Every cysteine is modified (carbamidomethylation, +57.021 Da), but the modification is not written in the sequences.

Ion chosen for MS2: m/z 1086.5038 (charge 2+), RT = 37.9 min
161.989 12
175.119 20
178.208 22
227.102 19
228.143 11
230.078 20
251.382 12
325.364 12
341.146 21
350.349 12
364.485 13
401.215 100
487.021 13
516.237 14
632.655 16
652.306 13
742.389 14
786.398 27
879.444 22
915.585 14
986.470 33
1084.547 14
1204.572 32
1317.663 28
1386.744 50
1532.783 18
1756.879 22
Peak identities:
mz,ion
175.119,y1 +R
401.215,y3 +PE
516.237,y4 +D
986.470,y8
1204.572,y10 +FA
1317.663,y11 +I
1756.879,y16
230.078,b2 +DN
227.102,int PE
341.146,int PEGG
Peptide: DNADPEGGVIFAYHVADPER
Assignment confidence: 0.90
Monoisotopic mass: 2170.9920 Da
Precursor error: +0.5 ppm
Matched intensity: 51%
Protein: Glucose-1-phosphate thymidylyltransferase (Fjoh_0331, A5FN46)
Residues: 122-141

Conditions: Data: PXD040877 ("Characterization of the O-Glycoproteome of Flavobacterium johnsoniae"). The material is from Flavobacterium johnsoniae UW101. Conditions of this sample: strain: UW101; extract: SDS-PAGE gel bands, trypsin digest. The enzyme used for digestion was trypsin. Analysis was carried out on Orbitrap Fusion Lumos.